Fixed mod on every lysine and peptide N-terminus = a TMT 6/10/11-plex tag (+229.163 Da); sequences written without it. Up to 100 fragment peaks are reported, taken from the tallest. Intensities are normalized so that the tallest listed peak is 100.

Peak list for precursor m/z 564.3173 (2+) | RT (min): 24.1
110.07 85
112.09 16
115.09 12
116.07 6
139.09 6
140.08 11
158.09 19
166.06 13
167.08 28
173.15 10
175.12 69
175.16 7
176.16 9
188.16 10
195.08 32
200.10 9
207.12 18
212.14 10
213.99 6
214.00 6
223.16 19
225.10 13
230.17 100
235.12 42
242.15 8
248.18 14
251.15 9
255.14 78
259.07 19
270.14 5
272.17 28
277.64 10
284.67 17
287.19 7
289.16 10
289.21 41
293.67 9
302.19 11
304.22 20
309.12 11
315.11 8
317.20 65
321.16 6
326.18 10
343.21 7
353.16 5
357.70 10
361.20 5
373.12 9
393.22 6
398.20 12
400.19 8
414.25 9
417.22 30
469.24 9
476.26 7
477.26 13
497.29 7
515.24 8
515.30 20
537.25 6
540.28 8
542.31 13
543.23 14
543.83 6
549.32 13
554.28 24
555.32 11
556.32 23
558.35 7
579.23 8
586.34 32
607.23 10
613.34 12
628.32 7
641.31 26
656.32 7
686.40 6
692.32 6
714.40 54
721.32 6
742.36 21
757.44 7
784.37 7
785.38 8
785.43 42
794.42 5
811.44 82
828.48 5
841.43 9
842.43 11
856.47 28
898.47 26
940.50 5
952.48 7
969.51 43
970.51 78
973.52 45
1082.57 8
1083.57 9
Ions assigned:
- 175.12: y1 +R
- 272.17: y2 +P
- 343.21: y3 +A
- 414.25: y4 +A
- 542.31: y5 +Q
- 613.34: y6 +A
- 811.44: y8 +PT
- 317.20: b1 +S
- 515.30: b3 +PT
- 586.34: b4 +A
- 714.40: b5 +Q
- 785.43: b6 +A
- 856.47: b7 +A
- 158.09: y1-NH3
- 255.14: y2-NH3
- 326.18: y3-NH3
- 794.42: y8-NH3
- 497.29: b3-H2O
- 289.21: a1
- 558.35: a4
- 686.40: a5
- 757.44: a6
- 828.48: a7
- 555.32: prec-H2O^2+
- 270.14: internal PTA
- 398.20: internal PTAQ
- 469.24: internal PTAQA
- 540.28: internal PTAQAA
- 112.09: immonium R-NH3
- 230.17: tag ion
ID: SPTAQAAPR
Match confidence: secure, 99%
Mods: only the fixed ones
Formula: C45[13C]4H83N14[15N]O15
Share of listed intensity explained: 44%
Source protein: KH domain-containing RNA-binding protein QKI (QKI, A0A3Q2HQU3)
Protein's organism: Equus caballus
Precursor neutral mass: 1126.620 Da
Order not shown by the fragments: P2-T3

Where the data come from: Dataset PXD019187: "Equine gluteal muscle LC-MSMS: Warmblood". The sample under study is from Equus caballus. Sample details: strain: Warmblood; material: gluteus medius muscle; mixed groups: myofibrillar myopathy and control horses in one TMT10 set; extract: RIPA buffer protein extract, tryptic peptides. The digesting enzyme was trypsin. Measured on Q Exactive HF.